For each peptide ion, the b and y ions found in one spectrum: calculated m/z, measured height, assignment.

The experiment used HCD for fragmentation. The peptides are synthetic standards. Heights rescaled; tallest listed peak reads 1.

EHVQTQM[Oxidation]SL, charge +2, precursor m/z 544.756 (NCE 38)
110.071 | 0.50 immonium H
132.102 | 0.75 y1
219.134 | 0.60 y2
267.109 | 1.00 b2
366.169 | 0.76 y3
366.177 | 0.76 b3
494.228 | 0.43 y4
494.236 | 0.43 b4
723.342 | 0.50 b6

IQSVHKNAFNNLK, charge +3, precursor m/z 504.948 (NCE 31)
147.113 | 0.19 y1
242.150 | 0.21 b2
260.197 | 0.05 y2
329.182 | 0.03 b3
374.240 | 0.03 y3
404.227 | 0.02 b7^2+
410.719 | 0.01 y7^2+
474.767 | 0.08 y8^2+
488.283 | 0.06 y4
543.296 | 0.45 y9^2+
565.309 | 0.03 b5
592.830 | 0.09 y10^2+
627.323 | 0.08 b11^2+
635.351 | 0.10 y5
636.346 | 1.00 y11^2+
683.865 | 0.07 b12^2+
700.376 | 0.43 y12^2+
706.388 | 0.12 y6
820.431 | 0.23 y7
948.526 | 0.16 y8
1085.585 | 0.05 y9

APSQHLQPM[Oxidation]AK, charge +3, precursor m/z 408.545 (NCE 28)
147.113 | 0.05 y1
169.097 | 0.12 b2
218.150 | 0.05 y2
231.623 | 0.02 y4^2+
261.127 | 0.01 b5^2+
295.652 | 0.01 y5^2+
352.194 | 0.03 y6^2+
365.185 | 0.02 y3
381.698 | 0.03 b7^2+
420.723 | 0.31 y7^2+
462.238 | 0.68 y4
484.753 | 0.06 y8^2+
503.742 | 0.02 b9^2+
521.247 | 0.03 b5
528.269 | 1.00 y9^2+
576.795 | 0.84 y10^2+
590.297 | 0.11 y5
703.381 | 0.13 y6
840.440 | 0.13 y7

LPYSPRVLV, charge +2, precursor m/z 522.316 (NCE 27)
118.086 | 0.01 y1
211.144 | 0.10 b2
231.170 | 0.01 y2
292.200 | 0.01 y5^2+
330.239 | 0.01 y3
335.716 | 0.01 y6^2+
357.700 | 0.01 b6^2+
374.207 | 0.03 b3
407.235 | 0.04 b7^2+
417.248 | 0.02 y7^2+
461.239 | 0.03 b4
463.777 | 0.04 b8^2+
465.774 | 1.00 y8^2+
486.340 | 0.01 y4
583.393 | 0.12 y5
670.425 | 0.18 y6
714.393 | 0.01 b6
813.462 | 0.01 b7
833.488 | 0.25 y7
926.546 | 0.01 b8
930.541 | 0.09 y8

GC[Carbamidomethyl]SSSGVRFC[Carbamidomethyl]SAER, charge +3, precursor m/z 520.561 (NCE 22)
175.119 | 0.02 y1
218.059 | 0.16 b2
305.091 | 0.02 b3
463.219 | 0.02 y7^2+
512.753 | 0.02 y8^2+
541.264 | 0.07 y9^2+
584.780 | 0.11 y10^2+
628.296 | 0.26 y11^2+
671.812 | 1.00 y12^2+
791.346 | 0.02 b8

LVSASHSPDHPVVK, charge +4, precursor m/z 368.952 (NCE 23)
147.113 | 0.04 y1
213.160 | 0.10 b2
221.655 | 0.10 y4^2+
246.181 | 0.03 y2
290.184 | 0.03 y5^2+
298.164 | 0.01 b6^2+
300.192 | 0.01 b3
339.182 | 0.01 y9^3+
344.502 | 0.01 b10^3+
345.250 | 0.01 y3
368.193 | 0.07 y10^3+
391.872 | 0.05 y11^3+
396.224 | 0.03 y7^2+
409.875 | 0.01 b12^3+
420.883 | 1.00 y12^3+
439.740 | 0.06 y8^2+
442.302 | 0.11 y4
453.905 | 0.19 y13^3+
516.249 | 0.01 b10^2+
551.786 | 0.08 y10^2+
579.361 | 0.01 y5
587.304 | 0.06 y11^2+
630.820 | 0.11 y12^2+
694.388 | 0.01 y6
791.441 | 0.02 y7
878.473 | 0.01 y8
894.432 | 0.01 b9

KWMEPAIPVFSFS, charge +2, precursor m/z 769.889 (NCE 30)
106.050 | 0.01 y1
253.118 | 0.33 y2
315.182 | 0.02 b2
340.150 | 0.05 y3
372.181 | 0.01 b6^2+
428.723 | 0.05 b7^2+
446.222 | 0.04 b3
477.249 | 0.15 b8^2+
487.219 | 0.10 y4
526.784 | 0.04 b9^2+
575.265 | 0.16 b4
600.318 | 0.03 b10^2+
643.834 | 0.04 b11^2+
672.317 | 0.01 b5
683.340 | 0.43 y6
717.368 | 0.01 b12^2+
743.354 | 0.08 b6
796.424 | 0.02 y7
856.439 | 1.00 b7
953.491 | 0.01 b8
964.514 | 0.03 y9
1052.560 | 0.27 b9
1199.628 | 0.10 b10
1286.660 | 0.10 b11

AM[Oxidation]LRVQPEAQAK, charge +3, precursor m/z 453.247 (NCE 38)
147.113 | 0.67 y1
218.150 | 0.85 y2
219.080 | 0.25 b2
244.636 | 0.21 b4^2+
322.174 | 0.21 y6^2+
346.208 | 0.21 y3
358.200 | 0.07 b6^2+
386.203 | 0.06 y7^2+
417.246 | 0.96 y4
435.738 | 0.03 y8^2+
471.247 | 0.07 b8^2+
488.265 | 0.67 b4
513.788 | 0.08 y9^2+
546.288 | 0.45 y5
570.330 | 0.37 y10^2+
587.333 | 0.31 b5
643.341 | 1.00 y6
715.392 | 0.30 b6
812.445 | 0.04 b7
870.468 | 0.14 y8
941.487 | 0.08 b8

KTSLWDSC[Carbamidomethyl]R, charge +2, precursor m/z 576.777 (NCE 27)
159.095 | 0.02 immonium W
175.119 | 0.07 y1
230.150 | 0.21 b2
317.182 | 0.04 b3
335.150 | 0.02 y2
362.148 | 0.01 y5^2+
418.690 | 0.02 y6^2+
422.182 | 0.48 y3
430.266 | 0.11 b4
462.206 | 0.01 y7^2+
512.729 | 0.03 y8^2+
537.209 | 0.35 y4
616.345 | 0.07 b5
723.288 | 0.66 y5
731.372 | 0.19 b6
818.404 | 0.01 b7
836.372 | 0.20 y6
923.404 | 0.96 y7
978.435 | 0.02 b8
1024.452 | 1.00 y8

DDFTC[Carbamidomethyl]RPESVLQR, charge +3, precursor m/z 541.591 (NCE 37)
175.119 | 0.32 y1
231.061 | 0.17 b2
303.178 | 0.04 y2
378.130 | 0.02 b3
414.732 | 0.03 y7^2+
416.262 | 0.10 y3
479.177 | 0.01 b4
492.783 | 0.10 y8^2+
515.330 | 0.04 y4
572.798 | 0.53 y9^2+
602.362 | 0.12 y5
623.322 | 1.00 y10^2+
696.856 | 0.52 y11^2+
731.405 | 0.02 y6
754.370 | 0.04 y12^2+
795.309 | 0.01 b6
828.457 | 0.27 y7

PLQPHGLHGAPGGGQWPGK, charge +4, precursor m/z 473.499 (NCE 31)
147.113 | 0.12 y1
151.097 | 0.01 y3^2+
204.134 | 0.28 y2
211.144 | 0.22 b2
287.161 | 0.04 b5^2+
294.164 | 0.35 b8^3+
301.187 | 1.00 y3
308.166 | 0.03 y5^2+
313.172 | 0.26 b9^3+
315.672 | 0.01 b6^2+
336.851 | 0.08 b10^3+
339.203 | 0.31 b3
365.188 | 0.01 y7^2+
388.209 | 0.04 b12^3+
407.216 | 0.04 b13^3+
421.219 | 0.03 y13^3+
426.223 | 0.01 b14^3+
440.743 | 0.11 b8^2+
442.225 | 0.61 y9^2+
469.254 | 0.52 b9^2+
487.266 | 0.27 y4
504.772 | 0.49 b10^2+
573.314 | 0.04 b5
581.809 | 0.05 b12^2+
610.320 | 0.06 b13^2+
615.325 | 0.01 y5
630.336 | 0.03 b6
638.831 | 0.07 b14^2+
672.346 | 0.08 y6
702.860 | 0.07 b15^2+
729.368 | 0.13 y7
743.420 | 0.06 b7
786.389 | 0.37 y8
880.479 | 0.04 b8
883.442 | 0.16 y9
1008.537 | 0.09 b10

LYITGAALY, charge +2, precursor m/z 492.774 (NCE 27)
182.081 | 0.86 y1
295.165 | 0.22 y2
595.309 | 0.03 y6
690.382 | 1.00 b7
803.466 | 0.42 b8
871.456 | 0.25 y8

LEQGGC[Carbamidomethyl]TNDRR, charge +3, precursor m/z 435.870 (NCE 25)
175.119 | 0.09 y1
243.134 | 0.18 b2
331.220 | 0.08 y2
439.698 | 0.06 y7^2+
468.209 | 0.44 y8^2+
532.239 | 1.00 y9^2+
596.760 | 0.57 y10^2+
746.314 | 0.04 b7